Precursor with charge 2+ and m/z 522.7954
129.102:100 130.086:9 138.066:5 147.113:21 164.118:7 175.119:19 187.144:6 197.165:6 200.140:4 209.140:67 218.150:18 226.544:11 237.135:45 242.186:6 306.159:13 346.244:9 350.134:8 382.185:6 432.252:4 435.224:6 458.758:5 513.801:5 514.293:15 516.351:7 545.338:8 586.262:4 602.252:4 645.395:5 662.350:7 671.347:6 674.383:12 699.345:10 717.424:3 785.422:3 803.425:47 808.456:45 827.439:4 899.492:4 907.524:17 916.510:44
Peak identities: 147.11 -> y1 +K; 218.15 -> y2 +A; 346.24 -> y3 +K; 516.35 -> y5 +GL; 645.40 -> y6 +E; 808.46 -> y7 +Y; 907.52 -> y8 +V; 237.14 -> b2 +HV; 586.26 -> b5 +YEG; 699.35 -> b6 +L; 827.44 -> b7 +K; 129.10 -> y1-H2O; 130.09 -> y1-NH3; 200.14 -> y2-H2O; 382.19 -> b3-H2O; 209.14 -> a2; 671.35 -> a6; 242.19 -> int LK; 350.13 -> int YEG
Leading candidate: HVYEGLKAK
Confidence: 99%
PTMs: none
Elemental formula: C48H77N13O13
Calculated mass: 1043.5764 Da
Share of listed intensity explained: 62%
Cleavages seen: 8 of 8
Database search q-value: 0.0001
Neutral mass: 1043.576 Da

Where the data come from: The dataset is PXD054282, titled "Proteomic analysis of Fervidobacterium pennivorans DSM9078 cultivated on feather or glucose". The sample was sourced from Fervidobacterium pennivorans DSM 9078. Experimental condition: strain: DSM 9078; genome: CP003260. The protein sample was treated with trypsin for digestion. Instrument | Orbitrap Exploris 480.